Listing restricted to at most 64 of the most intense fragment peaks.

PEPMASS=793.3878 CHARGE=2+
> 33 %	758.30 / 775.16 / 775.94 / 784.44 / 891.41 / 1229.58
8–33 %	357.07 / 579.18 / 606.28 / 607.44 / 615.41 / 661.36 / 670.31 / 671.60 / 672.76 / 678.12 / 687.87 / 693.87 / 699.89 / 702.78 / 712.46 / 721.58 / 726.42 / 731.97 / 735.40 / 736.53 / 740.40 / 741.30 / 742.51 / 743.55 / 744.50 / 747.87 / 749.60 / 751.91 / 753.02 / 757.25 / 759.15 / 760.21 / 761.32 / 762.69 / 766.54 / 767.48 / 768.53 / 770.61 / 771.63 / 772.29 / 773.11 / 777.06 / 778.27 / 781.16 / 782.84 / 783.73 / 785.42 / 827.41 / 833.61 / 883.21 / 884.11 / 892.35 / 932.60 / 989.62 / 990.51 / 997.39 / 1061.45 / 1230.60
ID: QDLPAAVTEEELDR - fairly confident, 90%
Modified residues: none
Calculated monoisotopic mass: 1584.7631 Da
Intensity explained: 23%
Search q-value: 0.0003
Precursor neutral mass: 1584.761 Da
Labelled peaks: prec-H2O++ (784.44) | y(11)+ (1229.58) | y(7)+ (891.41) | y(11)+ 13C (1230.60) | y(11)++ (615.41) | y(8)+ (990.51) | y(9)+ (1061.45) | b(6)-NH3+ (579.18) | y(5)+ (661.36) | b(3)+ (357.07) | y(7)+ 13C (892.35)

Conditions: Only two runs are present: one labelled as a control and one labelled 'PDSSalt', probably a salt treatment or a different sample type. Cleavage enzyme: trypsin. Fragmentation was done with CID. MS2 resolution: low (0.5 m/z tolerance).